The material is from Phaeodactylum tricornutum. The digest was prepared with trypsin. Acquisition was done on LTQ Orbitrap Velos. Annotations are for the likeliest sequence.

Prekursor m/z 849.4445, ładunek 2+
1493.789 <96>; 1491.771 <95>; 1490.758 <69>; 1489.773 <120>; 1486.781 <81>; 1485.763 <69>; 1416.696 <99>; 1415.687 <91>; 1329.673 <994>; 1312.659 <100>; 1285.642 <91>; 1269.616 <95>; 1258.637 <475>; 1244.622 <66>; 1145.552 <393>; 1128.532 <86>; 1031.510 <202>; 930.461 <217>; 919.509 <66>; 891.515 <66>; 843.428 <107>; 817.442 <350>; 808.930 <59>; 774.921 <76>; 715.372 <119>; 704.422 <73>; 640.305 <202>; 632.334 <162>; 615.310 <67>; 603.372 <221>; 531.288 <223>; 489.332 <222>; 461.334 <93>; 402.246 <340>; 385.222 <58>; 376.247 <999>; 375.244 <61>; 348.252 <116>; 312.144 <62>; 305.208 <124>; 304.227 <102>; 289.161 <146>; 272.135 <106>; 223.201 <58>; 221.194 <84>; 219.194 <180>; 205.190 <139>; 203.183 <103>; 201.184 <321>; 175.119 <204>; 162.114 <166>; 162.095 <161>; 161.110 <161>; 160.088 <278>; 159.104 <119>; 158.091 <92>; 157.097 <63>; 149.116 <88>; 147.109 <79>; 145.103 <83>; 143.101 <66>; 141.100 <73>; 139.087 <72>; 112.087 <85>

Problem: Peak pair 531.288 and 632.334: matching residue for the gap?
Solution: Observed 101.046, residue mass 101.048, matched to threonine (T).

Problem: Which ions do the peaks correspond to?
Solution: 175.119 (y1), 289.161 (y3), 402.246 (y4), 531.288 (y5), 632.334 (y6), 376.247 (b1), 489.332 (b2), 603.372 (b3), 704.422 (b4), 919.509 (b6), 158.091 (y1-NH3), 272.135 (y3-NH3), 385.222 (y4-NH3), 615.310 (y6-NH3), 715.372 (y7-CH4SO), 843.428 (y8-CH4SO), 930.461 (y9-CH4SO), 1031.510 (y10-CH4SO), 1145.552 (y11-CH4SO), 1258.637 (y12-CH4SO), 348.252 (a1), 461.334 (a2), 891.515 (a6), 817.442 (p-CH4SO++), 112.087 (imm. R-NH3)

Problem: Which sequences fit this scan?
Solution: [iTRAQ8plex]-ALNTSQM[Oxidation]TELGGR (0.99)

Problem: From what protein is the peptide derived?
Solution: Regulatory proteasome non-atpase subunit 9 (RPN9, B7FXG8), residues 373 to 385.

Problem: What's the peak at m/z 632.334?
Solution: That peak, m/z 632.334, is y6: the last 6 residues (TELGGR), charge 1+.